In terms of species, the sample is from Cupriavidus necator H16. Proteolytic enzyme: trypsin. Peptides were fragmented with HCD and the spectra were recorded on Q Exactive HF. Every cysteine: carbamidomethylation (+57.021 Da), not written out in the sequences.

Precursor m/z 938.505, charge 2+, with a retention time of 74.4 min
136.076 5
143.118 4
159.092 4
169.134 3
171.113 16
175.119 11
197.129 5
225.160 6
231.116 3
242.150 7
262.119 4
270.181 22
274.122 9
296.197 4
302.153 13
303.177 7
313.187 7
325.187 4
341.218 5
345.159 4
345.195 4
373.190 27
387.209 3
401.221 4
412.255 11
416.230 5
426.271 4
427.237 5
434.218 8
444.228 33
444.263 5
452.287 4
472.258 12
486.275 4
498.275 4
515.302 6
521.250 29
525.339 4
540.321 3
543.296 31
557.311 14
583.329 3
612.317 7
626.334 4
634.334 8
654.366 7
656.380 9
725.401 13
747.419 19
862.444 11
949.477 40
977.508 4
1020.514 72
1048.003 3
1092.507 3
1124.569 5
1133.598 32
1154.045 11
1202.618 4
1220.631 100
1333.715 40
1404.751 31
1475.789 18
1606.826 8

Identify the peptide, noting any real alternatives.
* VAVMAAISIASDLLSMQR - 0.99

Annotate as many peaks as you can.
175.119 y1; 303.177 y2; 434.218 y3; 521.250 y4; 634.334 y5; 747.419 y6; 862.444 y7; 949.477 y8; 1020.514 y9; 1133.598 y10; 1220.631 y11; 1333.715 y12; 1404.751 y13; 1475.789 y14; 1606.826 y15; 171.113 b2; 270.181 b3; 401.221 b4; 472.258 b5; 543.296 b6; 656.380 b7; 1202.618 y11-18; 725.401 b8-18; 143.118 a2; 444.263 a5; 515.302 a6; 231.116 internal VM; 274.122 internal MAA; 302.153 internal AVM; 373.190 internal AVMA; 387.209 internal MAAI

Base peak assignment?
m/z 1220.631, ion y11, the last 11 residues (SIASDLLSMQR), charge 1+.